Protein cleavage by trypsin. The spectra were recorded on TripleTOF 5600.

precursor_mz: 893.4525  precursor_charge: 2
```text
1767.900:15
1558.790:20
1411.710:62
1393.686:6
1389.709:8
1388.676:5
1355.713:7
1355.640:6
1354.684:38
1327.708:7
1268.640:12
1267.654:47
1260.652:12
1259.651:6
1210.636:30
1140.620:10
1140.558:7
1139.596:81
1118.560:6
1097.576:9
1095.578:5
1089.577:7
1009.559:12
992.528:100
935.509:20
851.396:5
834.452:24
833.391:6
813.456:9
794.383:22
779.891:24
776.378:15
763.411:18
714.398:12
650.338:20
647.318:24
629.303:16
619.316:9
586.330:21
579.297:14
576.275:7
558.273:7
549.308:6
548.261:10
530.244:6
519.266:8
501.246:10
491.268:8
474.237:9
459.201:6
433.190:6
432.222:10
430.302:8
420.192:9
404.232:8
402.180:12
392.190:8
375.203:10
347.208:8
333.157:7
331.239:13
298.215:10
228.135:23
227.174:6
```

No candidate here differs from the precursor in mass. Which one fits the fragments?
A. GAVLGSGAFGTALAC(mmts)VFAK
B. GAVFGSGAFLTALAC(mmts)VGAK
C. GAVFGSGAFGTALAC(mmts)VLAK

C = GAVFGSGAFGTALAC(mmts)VLAK. b and y ions with a match: 4 for A, 15 for B and 23 for C.

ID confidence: 99%
Ion assignments: 331.239 [y3], 430.302 [y4], 579.297 [y5], 650.338 [y6], 763.411 [y7], 834.452 [y8], 935.509 [y9], 992.528 [y10], 1139.596 [y11], 1210.636 [y12], 1267.654 [y13], 1354.684 [y14], 1411.710 [y15], 1558.790 [y16], 779.891 [y16++], 228.135 [b3], 375.203 [b4], 432.222 [b5], 519.266 [b6], 576.275 [b7], 647.318 [b8], 794.383 [b9], 851.396 [b10], 1393.686 [y15-H2O], 501.246 [b6-H2O], 558.273 [b7-H2O], 629.303 [b8-H2O], 776.378 [b9-H2O], 833.391 [b10-H2O], 1118.560 [b13-H2O], 347.208 [a4], 404.232 [a5], 491.268 [a6], 619.316 [a8], 333.157 [int(GAFG)], 433.190 [int(LAC(mmts)V)], 1268.640 [y13 isotope]